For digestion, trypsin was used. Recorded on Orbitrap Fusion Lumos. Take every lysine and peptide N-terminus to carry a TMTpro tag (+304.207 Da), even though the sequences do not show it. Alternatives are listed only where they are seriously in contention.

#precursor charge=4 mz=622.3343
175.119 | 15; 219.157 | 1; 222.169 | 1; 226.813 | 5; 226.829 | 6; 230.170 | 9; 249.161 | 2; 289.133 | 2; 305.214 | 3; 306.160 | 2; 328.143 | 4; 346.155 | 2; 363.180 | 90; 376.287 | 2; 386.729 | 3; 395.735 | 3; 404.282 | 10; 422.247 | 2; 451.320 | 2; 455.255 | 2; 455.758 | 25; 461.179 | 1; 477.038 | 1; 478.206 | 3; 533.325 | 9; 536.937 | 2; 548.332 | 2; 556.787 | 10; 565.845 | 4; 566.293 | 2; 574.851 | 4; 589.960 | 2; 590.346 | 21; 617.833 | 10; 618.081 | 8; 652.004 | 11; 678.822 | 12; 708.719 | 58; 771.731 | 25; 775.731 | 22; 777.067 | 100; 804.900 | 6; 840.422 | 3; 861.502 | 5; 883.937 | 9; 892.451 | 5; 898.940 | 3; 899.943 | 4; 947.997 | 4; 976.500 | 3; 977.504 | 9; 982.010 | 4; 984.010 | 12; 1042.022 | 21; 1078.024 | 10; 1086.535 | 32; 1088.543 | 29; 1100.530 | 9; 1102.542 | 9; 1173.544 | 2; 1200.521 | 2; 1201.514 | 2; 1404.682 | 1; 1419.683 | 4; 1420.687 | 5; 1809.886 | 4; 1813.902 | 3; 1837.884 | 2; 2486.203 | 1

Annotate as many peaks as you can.
175.12: y1+
289.13: y2-NH3+
305.21: cleaved tag
306.16: y2+
346.16: y3-NH3+
363.18: y3+
376.29: a1+
404.28: b1+
455.76: y5++
461.18: y4-NH3+
478.21: y4+
533.33: b2+
548.33: internal DK
556.79: y7++
565.85: b8++
566.29: y12+++
590.35: b3+
617.83: prec-H2O++++
618.08: prec-NH3++++
652.00: y15+++
678.82: y9++
708.72: b14+++
804.90: y11-NH3++
840.42: y12-NH3++
861.50: b6+
883.94: y13-NH3++
892.45: y13++
977.50: y15++
1042.02: y16++

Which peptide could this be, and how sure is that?
VEGISALRDESDKDGMR
Probability: 99%

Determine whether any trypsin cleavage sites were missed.
No cut occurred after R8 and K13, so the count is 2.

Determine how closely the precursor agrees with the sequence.
Theory gives m/z 622.3346; the error is then -0.4 ppm.